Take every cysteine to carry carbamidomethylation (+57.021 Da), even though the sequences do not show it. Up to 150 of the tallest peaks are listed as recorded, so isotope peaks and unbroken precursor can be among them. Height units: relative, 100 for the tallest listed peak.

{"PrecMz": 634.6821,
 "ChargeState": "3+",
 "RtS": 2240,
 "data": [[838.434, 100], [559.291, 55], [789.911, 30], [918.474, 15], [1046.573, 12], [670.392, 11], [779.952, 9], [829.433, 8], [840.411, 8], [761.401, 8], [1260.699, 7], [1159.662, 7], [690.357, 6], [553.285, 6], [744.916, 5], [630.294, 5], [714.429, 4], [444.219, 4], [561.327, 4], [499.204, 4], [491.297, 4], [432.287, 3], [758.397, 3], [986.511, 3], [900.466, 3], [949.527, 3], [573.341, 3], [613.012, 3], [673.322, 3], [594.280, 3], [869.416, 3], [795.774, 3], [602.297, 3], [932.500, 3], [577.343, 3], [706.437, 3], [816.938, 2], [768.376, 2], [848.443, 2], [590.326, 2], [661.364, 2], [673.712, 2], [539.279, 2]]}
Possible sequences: {"LLPGCTTLKEVEETLAK": "99%"}
Molecular formula: C83H144N20O28S; Intensity explained: 71%; Bonds covered: 10 of 16; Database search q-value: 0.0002
Ion assignments: 432.29 -> y4, 559.29 -> y15^3, 561.33 -> y5, 630.29 -> int. PGCTTL, 690.36 -> y6, 761.40 -> y13^2, 789.91 -> y14^2, 829.43 -> y15-18^2, 838.43 -> y15^2, 900.47 -> y8-18, 918.47 -> y8, 1046.57 -> y9, 1159.66 -> y10, 1260.70 -> y11

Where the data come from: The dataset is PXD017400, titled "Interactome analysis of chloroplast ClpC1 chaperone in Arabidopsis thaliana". Derived from Arabidopsis thaliana. The sample: material: rosette leaf, StrepTactin affinity eluate. enzyme=trypsin. MS used: Q Exactive.